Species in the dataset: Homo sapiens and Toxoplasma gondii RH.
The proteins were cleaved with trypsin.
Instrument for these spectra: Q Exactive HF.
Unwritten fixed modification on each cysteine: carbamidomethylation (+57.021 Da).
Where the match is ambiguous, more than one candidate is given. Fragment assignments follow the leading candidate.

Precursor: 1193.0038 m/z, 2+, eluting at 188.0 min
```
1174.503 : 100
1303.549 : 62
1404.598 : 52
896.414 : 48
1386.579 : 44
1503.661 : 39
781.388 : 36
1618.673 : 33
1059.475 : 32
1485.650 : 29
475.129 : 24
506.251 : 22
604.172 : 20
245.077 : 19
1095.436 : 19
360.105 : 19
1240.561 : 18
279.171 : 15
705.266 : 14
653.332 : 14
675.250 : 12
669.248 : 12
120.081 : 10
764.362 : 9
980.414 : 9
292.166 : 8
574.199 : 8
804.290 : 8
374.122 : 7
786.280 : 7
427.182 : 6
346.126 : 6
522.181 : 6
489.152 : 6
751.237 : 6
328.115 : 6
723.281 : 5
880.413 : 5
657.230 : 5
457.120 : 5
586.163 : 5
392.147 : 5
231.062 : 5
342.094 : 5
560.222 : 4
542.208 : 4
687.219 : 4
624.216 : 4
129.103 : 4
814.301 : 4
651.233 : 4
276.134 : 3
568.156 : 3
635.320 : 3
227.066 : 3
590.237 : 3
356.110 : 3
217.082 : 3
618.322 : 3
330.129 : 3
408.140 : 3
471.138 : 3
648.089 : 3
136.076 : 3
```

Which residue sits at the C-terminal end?
L/I, that is, leucine or isoleucine.

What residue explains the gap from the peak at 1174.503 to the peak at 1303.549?
Measured gap 129.046 versus residue mass 129.043: a match to glutamate (E).

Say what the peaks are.
- y2 +FI, 279.171
- b2 +YK, 292.166
- b5 +VDF, 653.332
- b6 +Q, 781.388
- b7 +D, 896.414
- b8 +Y, 1059.475
- b9 +D, 1174.503
- b10 +E, 1303.549
- b11 +T, 1404.598
- b12 +V, 1503.661
- b13 +D, 1618.673
- b5-H2O, 635.320
- b6-NH3, 764.362
- b11-H2O, 1386.579
- b12-H2O, 1485.650
- internal-DE-CO, 217.082
- internal-DE-H2O, 227.066
- internal-DD, 231.062
- internal-DE, 245.077
- internal-FQ, 276.134
- internal-DET-H2O, 328.115
- internal-VDD, 330.129
- internal-DDE-H2O, 342.094
- internal-DET, 346.126
- internal-EDE-H2O, 356.110
- internal-DDE, 360.105
- internal-EDE, 374.122
- internal-DEF, 392.147
- internal-YDE, 408.140
- internal-DDED, 475.129
- internal-QDYD, 522.181
- F immonium, 120.081
- Y immonium, 136.076

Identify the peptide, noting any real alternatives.
YKVDFQDYDETVDDEDEFI
Match probability: 99%